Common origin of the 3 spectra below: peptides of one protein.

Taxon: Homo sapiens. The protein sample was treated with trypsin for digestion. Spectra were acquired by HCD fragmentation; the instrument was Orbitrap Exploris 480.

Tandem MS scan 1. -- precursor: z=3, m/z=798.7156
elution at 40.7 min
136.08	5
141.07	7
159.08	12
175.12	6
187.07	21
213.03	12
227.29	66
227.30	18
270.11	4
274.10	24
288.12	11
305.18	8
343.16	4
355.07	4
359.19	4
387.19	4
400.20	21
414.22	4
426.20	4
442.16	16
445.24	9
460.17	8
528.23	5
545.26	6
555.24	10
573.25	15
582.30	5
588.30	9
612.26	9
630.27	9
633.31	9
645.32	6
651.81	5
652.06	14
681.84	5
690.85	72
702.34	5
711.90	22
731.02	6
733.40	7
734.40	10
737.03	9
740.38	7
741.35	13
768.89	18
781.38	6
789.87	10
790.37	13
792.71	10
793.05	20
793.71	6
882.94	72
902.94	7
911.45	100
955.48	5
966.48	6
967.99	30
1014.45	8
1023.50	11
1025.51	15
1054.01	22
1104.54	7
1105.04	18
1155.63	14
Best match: GETGDLGPMGVPGRDGVPGGPGETGK
Est. probability: 99%
Peak identities:
a2 159.08
b2 187.07
b3-H2O 270.11
int(TGD) 274.10
b3 288.12
y3 305.18
y8-NH3^2 343.16
int(TGDL) 387.19
y9^2 400.20
b5-H2O 442.16
b5 460.17
a6 545.26
b6-H2O 555.24
b6 573.25
int(PGRDGV) 582.30
y6 588.30
b7-H2O 612.26
b7 630.27
y14-H2O^2 633.31
y7 645.32
y15-H2O^2 681.84
y15^2 690.85
y8 702.34
y16^2 740.38
y17^2 768.89
y9-H2O 781.38
prec-H2O^3 792.71
prec-NH3^3 793.05
y19^2 882.94
y20-NH3^2 902.94
y20^2 911.45
y11 955.48
y21^2 967.99
b11 1014.45
y22^2 1025.51
y23^2 1054.01
y24^2 1104.54
y24^2 iso1 1105.04

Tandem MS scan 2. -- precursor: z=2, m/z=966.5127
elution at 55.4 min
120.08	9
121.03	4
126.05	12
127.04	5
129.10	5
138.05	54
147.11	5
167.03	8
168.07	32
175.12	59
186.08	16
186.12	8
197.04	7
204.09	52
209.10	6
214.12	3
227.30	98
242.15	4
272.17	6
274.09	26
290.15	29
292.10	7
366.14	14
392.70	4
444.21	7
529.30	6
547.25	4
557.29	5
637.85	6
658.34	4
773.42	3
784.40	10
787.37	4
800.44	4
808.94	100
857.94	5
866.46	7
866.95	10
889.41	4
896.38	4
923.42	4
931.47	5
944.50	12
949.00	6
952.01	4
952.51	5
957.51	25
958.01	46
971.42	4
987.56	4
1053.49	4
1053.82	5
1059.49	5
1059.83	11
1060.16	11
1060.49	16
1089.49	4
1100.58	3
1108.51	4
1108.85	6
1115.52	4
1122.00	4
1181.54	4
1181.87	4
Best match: LSDAGITPLFLTRQEDR
Est. probability: 99%
Peak identities:
imm. F 120.08
y1 175.12
int(AGI) 242.15
y2 290.15
b5 444.21
a6 529.30
y4 547.25
b6 557.29
y10^2 637.85
b7 658.34
y13^2 773.42
y6-NH3 787.37
y14^2 808.94
y15-NH3^2 857.94
y15^2 866.46
y15^2 iso1 866.95
prec-H2O^2 957.51
prec-NH3^2 958.01

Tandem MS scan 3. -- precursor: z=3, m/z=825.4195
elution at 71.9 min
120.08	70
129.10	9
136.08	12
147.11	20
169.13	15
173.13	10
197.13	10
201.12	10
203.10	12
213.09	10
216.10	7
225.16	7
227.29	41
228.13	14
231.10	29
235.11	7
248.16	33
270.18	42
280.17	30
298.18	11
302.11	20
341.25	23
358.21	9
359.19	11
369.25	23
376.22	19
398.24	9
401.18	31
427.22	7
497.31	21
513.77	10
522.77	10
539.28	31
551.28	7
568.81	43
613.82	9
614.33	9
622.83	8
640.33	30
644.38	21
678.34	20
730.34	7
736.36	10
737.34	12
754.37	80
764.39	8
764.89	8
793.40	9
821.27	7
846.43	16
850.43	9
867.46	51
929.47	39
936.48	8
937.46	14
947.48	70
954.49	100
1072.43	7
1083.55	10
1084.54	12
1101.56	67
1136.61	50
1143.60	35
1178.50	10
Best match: VGLVQFSDTPVTEFSLNTYQTK
Est. probability: 99%
Peak identities:
imm. F 120.08
a2 129.10
imm. Y 136.08
y1 147.11
int(PV-CO) 169.13
int(VT-CO) 173.13
int(PV) 197.13
int(VT) 201.12
int(TE-CO) 203.10
int(TE-H2O) 213.09
int(NT) 216.10
int(VQ) 228.13
int(TE) 231.10
int(FS) 235.11
y2 248.16
b3 270.18
int(TPV-H2O) 280.17
int(TPV) 298.18
a4 341.25
y3-H2O 358.21
y3-NH3 359.19
b4 369.25
y3 376.22
int(GLVQ) 398.24
int(PVTE) 427.22
b5 497.31
y4 539.28
y9^2 551.28
y5 640.33
b6 644.38
y6-H2O 736.36
y6-NH3 737.34
y6 754.37
y13^2 764.39
y13^2 iso1 764.89
b8 846.43
y7-NH3 850.43
y7 867.46
b9-H2O 929.47
y8-H2O 936.48
y8-NH3 937.46
b9 947.48
y8 954.49
y9-H2O 1083.55
y9-NH3 1084.54
y9 1101.56
b11 1143.60

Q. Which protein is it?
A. Collagen alpha-3(VI) chain (COL6A3, P12111).